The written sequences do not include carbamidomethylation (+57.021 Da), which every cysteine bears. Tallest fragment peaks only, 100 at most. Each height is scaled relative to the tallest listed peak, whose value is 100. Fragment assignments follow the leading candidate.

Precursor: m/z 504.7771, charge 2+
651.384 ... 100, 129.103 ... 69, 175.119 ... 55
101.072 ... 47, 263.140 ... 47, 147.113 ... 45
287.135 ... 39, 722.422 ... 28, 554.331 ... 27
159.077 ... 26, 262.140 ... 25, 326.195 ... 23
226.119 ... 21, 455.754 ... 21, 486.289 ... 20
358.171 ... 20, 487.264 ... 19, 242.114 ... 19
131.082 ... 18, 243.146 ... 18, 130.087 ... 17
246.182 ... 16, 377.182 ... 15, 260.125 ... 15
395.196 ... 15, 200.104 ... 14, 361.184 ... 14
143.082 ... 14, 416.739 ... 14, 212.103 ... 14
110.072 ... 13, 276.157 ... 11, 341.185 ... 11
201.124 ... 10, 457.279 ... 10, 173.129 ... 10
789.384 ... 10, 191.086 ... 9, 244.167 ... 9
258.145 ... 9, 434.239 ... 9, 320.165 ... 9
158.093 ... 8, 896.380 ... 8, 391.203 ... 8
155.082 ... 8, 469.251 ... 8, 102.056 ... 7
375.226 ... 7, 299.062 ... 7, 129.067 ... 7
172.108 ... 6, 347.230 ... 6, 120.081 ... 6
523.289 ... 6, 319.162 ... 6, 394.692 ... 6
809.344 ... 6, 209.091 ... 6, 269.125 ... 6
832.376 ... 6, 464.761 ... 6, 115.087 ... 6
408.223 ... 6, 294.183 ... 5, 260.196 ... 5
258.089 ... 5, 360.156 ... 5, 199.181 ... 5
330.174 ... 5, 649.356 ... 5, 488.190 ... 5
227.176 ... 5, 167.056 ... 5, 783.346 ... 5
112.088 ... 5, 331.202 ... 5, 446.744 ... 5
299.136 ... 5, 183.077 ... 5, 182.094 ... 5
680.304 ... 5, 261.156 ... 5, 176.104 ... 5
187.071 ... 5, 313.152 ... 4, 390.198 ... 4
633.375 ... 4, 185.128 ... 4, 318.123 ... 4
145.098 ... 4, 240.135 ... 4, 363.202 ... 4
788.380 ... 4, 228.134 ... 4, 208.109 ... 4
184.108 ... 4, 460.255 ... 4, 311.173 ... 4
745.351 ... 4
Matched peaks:
147.113	y1
457.279	y5
554.331	y6
651.384	y7
326.195	y7²⁺
722.422	y8
159.077	b2
287.135	b3
358.171	b4
129.103	y1-H2O
130.087	y1-NH3
201.124	y2-NH3
269.125	b3-H2O
131.082	a2
240.135	internal PAA
311.173	internal PAAA
363.202	internal APPP
408.223	internal PPAAA
434.239	internal PPPAA
101.072	Q immonium
Best hit: SAQAPPPAAAK
P(correct): 99%
Modifications: none; Theoretical neutral mass: 1007.5400 Da; Matched intensity: 40%; Cleavages seen: 6 of 10; Protein match: Heat shock protein beta-6 (HSPB6, O14558); Residues: 150-160; Organism: Homo sapiens; Termini: one end was not made by the enzyme; Order not shown by the fragments: S1-A2, P7-A10

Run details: Sample: Homo sapiens. Left ventricular myocardial biopsies from patients with aortic valve stenosis, mitral valve regurgitation and healthy donor hearts were profiled by label-free proteomics to find disease- and sex-specific protein changes. Individual samples were measured on an Orbitrap Fusion, and a pooled reference peptide mix from all groups was measured on a Q Exactive HF-X. Sample conditions: run type: pooled QC; method: Q Exactive HF-X, label-free data-dependent acquisition, unfractionated. Proteolysis was carried out with trypsin. Fragmentation: HCD.